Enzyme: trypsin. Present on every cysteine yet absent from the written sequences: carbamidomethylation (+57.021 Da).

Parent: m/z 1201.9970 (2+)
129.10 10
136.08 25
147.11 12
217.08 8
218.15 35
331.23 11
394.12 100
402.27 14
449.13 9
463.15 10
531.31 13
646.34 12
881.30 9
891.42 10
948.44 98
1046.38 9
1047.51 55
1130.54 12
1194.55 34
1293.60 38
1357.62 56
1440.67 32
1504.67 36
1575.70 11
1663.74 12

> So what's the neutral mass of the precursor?
First m/z − 1.00728, then × 2: 2401.979 Da.

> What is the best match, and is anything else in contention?
1. YDDM[Oxidation]SEAAFYM[Oxidation]VGNMDEAIAK [confident]

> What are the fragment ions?
394.12 (b3), 948.44 (y9), 1357.62 (y12), 1047.51 (y10), 1293.60 (y12-CH4SO), 1504.67 (y13), 218.15 (y2), 1194.55 (y11), 1440.67 (y13-CH4SO), 136.08 (imm(Y)), 402.27 (y4), 531.31 (y5), 1130.54 (y11-CH4SO), 646.34 (y6), 147.11 (y1), 331.23 (y3), 1575.70 (y14), 129.10 (y1-H2O), 891.42 (y8), 881.30 (b8-H2O), 1046.38 (b9), 217.08 (internal SE)

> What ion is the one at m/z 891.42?
The m/z 891.42 peak is y8, meaning the last 8 residues (NMDEAIAK), charge 1+.

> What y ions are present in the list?
y1, y2, y3, y4, y5, y6, y8, y9, y10, y11, y12, y13 and y14.